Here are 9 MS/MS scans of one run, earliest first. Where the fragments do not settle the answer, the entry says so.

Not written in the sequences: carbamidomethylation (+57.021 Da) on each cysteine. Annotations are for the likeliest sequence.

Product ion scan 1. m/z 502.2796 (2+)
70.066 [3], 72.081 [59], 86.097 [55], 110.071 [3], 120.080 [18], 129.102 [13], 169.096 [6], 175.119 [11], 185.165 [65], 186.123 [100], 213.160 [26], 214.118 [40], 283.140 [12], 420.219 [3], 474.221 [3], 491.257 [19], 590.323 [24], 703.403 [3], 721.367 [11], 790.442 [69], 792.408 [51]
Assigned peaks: [(72.081, "imm V"), (86.097, "imm L/I"), (175.119, "y1"), (185.165, "internal LV-CO"), (186.123, "a2"), (213.160, "internal LV"), (214.118, "b2"), (283.140, "b3-H2O"), (420.219, "y4"), (491.257, "y5"), (590.323, "y6"), (703.403, "y7"), (790.442, "y8")]
Likeliest peptide: NVSLVAGSTR
Chance of being right: 0.99
Could also be: -
Bonds covered: 6 of 9 | Observed mass: 1002.545 Da

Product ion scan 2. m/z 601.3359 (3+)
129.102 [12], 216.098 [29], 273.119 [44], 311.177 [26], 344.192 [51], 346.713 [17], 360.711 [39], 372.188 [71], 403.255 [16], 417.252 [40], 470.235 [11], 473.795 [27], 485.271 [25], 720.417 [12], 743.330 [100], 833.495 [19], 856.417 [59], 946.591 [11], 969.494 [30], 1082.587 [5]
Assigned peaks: [(129.102, "y1-H2O"), (311.177, "b6^2"), (360.711, "b7^2"), (417.252, "b8^2"), (470.235, "y4"), (473.795, "b9^2"), (720.417, "b7"), (743.330, "y7"), (833.495, "b8"), (856.417, "y8"), (946.591, "b9"), (969.494, "y9"), (1082.587, "y10")]
Likeliest peptide: NKLGHAVILLGSEHEGK
Chance of being right: 0.90
Could also be: -
Bonds covered: 6 of 16 | Observed mass: 1800.986 Da

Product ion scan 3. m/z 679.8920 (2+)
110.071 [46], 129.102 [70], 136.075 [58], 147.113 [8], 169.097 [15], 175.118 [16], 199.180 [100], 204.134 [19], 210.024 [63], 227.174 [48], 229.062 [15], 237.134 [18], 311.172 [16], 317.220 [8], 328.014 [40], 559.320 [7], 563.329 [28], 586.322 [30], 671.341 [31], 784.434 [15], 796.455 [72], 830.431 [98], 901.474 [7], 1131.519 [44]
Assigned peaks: [(110.071, "imm H"), (129.102, "y1-H2O"), (147.113, "y1"), (199.180, "a2"), (204.134, "y2"), (227.174, "b2"), (317.220, "y3"), (563.329, "b5"), (586.322, "y6"), (796.455, "y8")]
Likeliest peptide: LLAQHPLPGDLGK
Chance of being right: 0.99
Could also be: -
Bonds covered: 6 of 12 | Observed mass: 1357.769 Da

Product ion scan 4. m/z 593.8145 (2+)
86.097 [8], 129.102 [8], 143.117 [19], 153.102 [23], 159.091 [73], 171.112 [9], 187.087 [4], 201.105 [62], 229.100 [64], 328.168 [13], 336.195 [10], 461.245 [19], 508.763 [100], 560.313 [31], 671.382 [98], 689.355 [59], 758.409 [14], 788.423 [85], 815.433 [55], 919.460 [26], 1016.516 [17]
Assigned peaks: [(86.097, "imm L/I"), (143.117, "a2"), (153.102, "b2-H2O"), (171.112, "b2"), (201.105, "internal PM-CO"), (229.100, "internal PM"), (328.168, "internal PMV"), (508.763, "y9^2"), (560.313, "y5"), (689.355, "y6"), (788.423, "y7"), (919.460, "y8"), (1016.516, "y9")]
Likeliest peptide: VAPMVEAINSR
Chance of being right: 0.99
Could also be: -
Bonds covered: 5 of 10 | Observed mass: 1185.614 Da

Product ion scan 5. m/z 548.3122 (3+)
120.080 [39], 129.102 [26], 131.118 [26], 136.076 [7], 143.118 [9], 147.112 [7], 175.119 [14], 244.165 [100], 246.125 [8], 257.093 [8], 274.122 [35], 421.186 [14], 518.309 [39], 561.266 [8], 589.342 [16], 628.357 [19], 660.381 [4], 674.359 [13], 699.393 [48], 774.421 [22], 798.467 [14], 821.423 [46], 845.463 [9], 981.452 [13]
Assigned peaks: [(120.080, "b2-NH3^2"), (175.119, "y1"), (518.309, "y4"), (589.342, "y5"), (628.357, "b6"), (660.381, "y6"), (699.393, "b7"), (774.421, "y7"), (798.467, "b8"), (845.463, "y8")]
Likeliest peptide: RVALGMAVANAAPFVR
Chance of being right: 0.99
Could also be: -
Bonds covered: 8 of 15 | Observed mass: 1641.915 Da

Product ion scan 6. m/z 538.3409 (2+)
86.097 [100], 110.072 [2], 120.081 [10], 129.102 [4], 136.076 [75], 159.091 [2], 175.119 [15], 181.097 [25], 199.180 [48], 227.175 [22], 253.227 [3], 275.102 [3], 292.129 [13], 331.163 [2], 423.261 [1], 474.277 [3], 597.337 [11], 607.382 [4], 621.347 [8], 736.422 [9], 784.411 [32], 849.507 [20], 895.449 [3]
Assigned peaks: [(86.097, "imm L/I"), (129.102, "y1-H2O"), (136.076, "imm Y"), (199.180, "a2"), (227.175, "b2"), (423.261, "y3"), (607.382, "y5"), (736.422, "y6"), (849.507, "y7")]
Likeliest peptide: LLIEAIYLK
Chance of being right: 0.99
Could also be: -
Bonds covered: 4 of 8 | Observed mass: 1074.667 Da

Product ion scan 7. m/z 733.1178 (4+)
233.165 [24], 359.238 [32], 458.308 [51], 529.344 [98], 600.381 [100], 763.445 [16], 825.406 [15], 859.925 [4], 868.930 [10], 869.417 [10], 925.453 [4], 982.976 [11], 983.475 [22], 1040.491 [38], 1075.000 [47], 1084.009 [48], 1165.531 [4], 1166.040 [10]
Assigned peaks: [(233.165, "a2"), (359.238, "y3"), (458.308, "y4"), (529.344, "y5"), (600.381, "y6"), (763.445, "y7"), (825.406, "b13^2"), (982.976, "b16^2"), (983.475, "b16^2 M+1"), (1040.491, "b17^2"), (1075.000, "b18-H2O^2"), (1084.009, "b18^2"), (1165.531, "b19^2"), (1166.040, "b19^2 M+1")]
Likeliest peptide: FIFDERDVRGEWVSLDDSYAAVLAR
Chance of being right: 0.45
Could also be: FLFDERDVRGEWVSLDDSYAAVLAR (0.45)
Leucine and isoleucine cannot be told apart here.
Observed mass: 2928.442 Da

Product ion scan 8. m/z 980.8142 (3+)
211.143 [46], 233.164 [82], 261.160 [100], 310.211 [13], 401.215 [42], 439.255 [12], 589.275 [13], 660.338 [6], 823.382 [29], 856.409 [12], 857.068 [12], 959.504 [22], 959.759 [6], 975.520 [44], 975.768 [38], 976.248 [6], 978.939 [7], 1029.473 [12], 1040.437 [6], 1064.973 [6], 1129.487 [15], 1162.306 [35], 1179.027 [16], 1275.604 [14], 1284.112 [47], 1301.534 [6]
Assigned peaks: [(211.143, "internal LP"), (233.164, "a2"), (261.160, "b2"), (310.211, "internal PLV"), (401.215, "y3"), (439.255, "internal PLVE"), (589.275, "y5"), (823.382, "y7"), (978.939, "y18^2"), (1029.473, "y19^2"), (1040.437, "y9"), (1064.973, "y20^2"), (1129.487, "y21^2"), (1179.027, "y22^2"), (1275.604, "y24-NH3^2"), (1284.112, "y24^2"), (1301.534, "y11")]
Likeliest peptide: FILPLVEATGADGIELNFGCPHGMPER
Chance of being right: 0.90
Could also be: -
Bonds covered: 12 of 26 | Observed mass: 2939.421 Da

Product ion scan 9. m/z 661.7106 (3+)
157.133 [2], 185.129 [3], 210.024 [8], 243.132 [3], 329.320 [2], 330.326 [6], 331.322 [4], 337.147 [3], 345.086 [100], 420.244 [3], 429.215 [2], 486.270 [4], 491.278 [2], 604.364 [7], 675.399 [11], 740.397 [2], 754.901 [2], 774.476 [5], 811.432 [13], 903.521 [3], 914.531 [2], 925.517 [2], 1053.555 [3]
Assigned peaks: [(420.244, "y4"), (491.278, "y5"), (604.364, "y6"), (675.399, "y7"), (774.476, "y8"), (903.521, "y9")]
Likeliest peptide: GVPPGVIFEALEVALATATK
Chance of being right: 0.90
Could also be: -
Bonds covered: 6 of 19 | Observed mass: 1982.110 Da

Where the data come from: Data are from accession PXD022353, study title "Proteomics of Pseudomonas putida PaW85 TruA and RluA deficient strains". Sample source (organism): Pseudomonas putida KT2440. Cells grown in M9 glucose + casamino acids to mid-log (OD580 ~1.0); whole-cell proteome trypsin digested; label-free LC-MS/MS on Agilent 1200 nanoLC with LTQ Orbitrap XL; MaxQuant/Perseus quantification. Digestion enzyme: trypsin. The peptides were measured on LTQ Orbitrap XL.